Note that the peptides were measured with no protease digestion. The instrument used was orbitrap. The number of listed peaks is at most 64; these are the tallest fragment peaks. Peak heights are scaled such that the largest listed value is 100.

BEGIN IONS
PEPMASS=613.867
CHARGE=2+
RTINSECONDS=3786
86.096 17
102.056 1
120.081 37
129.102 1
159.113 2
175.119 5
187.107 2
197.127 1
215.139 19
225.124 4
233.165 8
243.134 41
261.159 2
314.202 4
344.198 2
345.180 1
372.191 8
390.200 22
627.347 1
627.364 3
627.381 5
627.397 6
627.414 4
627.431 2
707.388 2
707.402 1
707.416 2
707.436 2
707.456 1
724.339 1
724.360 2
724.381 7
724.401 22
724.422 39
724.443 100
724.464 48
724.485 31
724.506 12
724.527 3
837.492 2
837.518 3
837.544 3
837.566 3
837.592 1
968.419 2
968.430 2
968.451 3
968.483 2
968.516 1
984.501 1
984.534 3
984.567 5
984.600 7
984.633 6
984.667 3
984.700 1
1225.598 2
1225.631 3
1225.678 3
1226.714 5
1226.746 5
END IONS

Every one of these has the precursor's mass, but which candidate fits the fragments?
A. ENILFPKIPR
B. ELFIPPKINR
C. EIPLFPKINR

B: ELFIPPKINR. Matched b and y ions per candidate: 1 for A, 8 for B and 5 for C.

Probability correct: 0.99
Fragment matches: y6 = 724.443 | b2 = 243.134 | immonium F = 120.081 | b3 = 390.200 | a2 = 215.139 | immonium L/I = 86.096 | b3-H2O = 372.191 | internal LF-CO = 233.165 | y8 = 984.600 | y5 = 627.397 | y1 = 175.119 | b2-H2O = 225.124 | y5 2+ = 314.202 | y7 = 837.518 | y6-NH3 = 707.416 | internal LF = 261.159 | a1 = 102.056